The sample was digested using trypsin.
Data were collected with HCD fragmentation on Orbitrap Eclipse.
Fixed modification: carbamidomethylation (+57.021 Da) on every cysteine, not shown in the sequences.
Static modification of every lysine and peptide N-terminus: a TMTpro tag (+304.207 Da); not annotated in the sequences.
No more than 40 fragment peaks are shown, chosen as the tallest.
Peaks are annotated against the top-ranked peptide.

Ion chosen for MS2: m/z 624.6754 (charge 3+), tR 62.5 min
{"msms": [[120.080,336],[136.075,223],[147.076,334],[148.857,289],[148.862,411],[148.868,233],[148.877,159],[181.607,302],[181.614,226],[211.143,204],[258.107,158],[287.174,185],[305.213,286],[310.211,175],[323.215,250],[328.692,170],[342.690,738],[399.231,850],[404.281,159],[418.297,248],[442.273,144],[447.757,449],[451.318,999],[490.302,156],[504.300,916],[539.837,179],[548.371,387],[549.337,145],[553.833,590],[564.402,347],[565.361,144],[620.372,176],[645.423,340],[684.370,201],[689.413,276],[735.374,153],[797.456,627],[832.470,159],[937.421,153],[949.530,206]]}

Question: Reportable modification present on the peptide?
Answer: Modifications to report: none.

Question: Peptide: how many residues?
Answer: 13 amino acid residues.

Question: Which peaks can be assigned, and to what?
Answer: [(147.08, "y1 +Q"), (442.27, "b1 +H"), (684.37, "b3 +NQ"), (342.69, "b3^2"), (797.46, "b4 +L"), (399.23, "b4^2"), (447.76, "b5^2 +P"), (504.30, "b6^2 +L"), (553.83, "b7^2 +V"), (258.11, "y2-H2O"), (211.14, "internal LP"), (310.21, "internal PLV"), (120.08, "imm. F"), (305.21, "intact tag")]

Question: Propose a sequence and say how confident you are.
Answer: HNQLPLVIEFTEQ
Estimated probability: 99%